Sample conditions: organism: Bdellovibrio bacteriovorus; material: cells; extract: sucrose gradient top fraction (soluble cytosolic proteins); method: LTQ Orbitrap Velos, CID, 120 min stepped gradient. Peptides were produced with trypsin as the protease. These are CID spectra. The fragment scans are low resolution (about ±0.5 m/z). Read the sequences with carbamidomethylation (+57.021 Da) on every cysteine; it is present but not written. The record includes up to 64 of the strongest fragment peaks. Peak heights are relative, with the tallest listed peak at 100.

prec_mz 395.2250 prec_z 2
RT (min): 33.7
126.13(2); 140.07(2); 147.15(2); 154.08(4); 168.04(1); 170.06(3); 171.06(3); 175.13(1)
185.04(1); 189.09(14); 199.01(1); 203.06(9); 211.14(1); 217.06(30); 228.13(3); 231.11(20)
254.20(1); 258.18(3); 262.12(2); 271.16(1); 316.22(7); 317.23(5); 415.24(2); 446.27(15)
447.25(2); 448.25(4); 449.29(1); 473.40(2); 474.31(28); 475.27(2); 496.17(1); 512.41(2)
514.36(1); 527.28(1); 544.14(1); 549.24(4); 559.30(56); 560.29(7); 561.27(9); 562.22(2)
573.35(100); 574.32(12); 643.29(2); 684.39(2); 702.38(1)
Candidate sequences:
1. SEVVVEK (prob. 90%)
Mods: none; Elemental formula: C34H60N8O13; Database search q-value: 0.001
Ion assignments:
ion	m/z
y5	573.35
b2	217.06
y4	474.31
a2	189.09
y5 M+1	574.32
b3	316.22
y2-H2O	258.18
b4	415.24
y4 M+1	475.27
y1	147.15